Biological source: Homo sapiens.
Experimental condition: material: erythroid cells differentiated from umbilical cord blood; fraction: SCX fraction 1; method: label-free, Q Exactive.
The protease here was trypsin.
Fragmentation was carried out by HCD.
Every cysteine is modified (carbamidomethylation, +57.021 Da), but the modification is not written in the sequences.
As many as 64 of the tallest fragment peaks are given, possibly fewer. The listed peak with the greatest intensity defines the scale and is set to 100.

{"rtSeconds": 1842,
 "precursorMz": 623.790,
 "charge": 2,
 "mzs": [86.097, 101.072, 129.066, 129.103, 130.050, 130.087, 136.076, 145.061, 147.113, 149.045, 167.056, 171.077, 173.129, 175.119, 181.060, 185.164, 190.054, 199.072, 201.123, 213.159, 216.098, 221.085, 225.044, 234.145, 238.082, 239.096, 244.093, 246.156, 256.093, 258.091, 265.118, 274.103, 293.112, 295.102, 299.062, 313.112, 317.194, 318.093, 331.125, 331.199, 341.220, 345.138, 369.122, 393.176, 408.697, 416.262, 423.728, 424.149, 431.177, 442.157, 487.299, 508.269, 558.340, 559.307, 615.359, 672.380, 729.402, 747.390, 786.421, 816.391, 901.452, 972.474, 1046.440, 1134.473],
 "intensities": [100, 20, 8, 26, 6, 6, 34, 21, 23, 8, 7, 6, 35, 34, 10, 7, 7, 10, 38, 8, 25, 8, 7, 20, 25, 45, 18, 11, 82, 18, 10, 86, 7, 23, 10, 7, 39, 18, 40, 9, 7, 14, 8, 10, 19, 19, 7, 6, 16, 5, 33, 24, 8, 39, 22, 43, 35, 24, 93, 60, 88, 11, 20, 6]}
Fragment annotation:
- y_1, 175.119
- y_2, 246.156
- y_3, 317.194
- y_4, 416.262
- y_5, 487.299
- y_6, 558.340
- y_7, 615.359
- y_8, 672.380
- y_9, 729.402
- y_10, 786.421
- y_11, 901.452
- internal SGA, 216.098
- internal GAD, 244.093
- internal SGAD, 331.125
Best candidate: [Carbamyl]-SSGADGGGGAAVAAR
Estimated probability: 99%
Close rivals: none found
Mods: carbamylation on the N-terminus | Calculated monoisotopic mass: 1245.5698 Da | Share of listed intensity explained: 33% | From protein: EEF1A lysine methyltransferase 2 (EEF1AKMT2, Q5JPI9) | Protein positions: 2-16 | Taxon: Homo sapiens | Order not shown by the fragments: S1-A4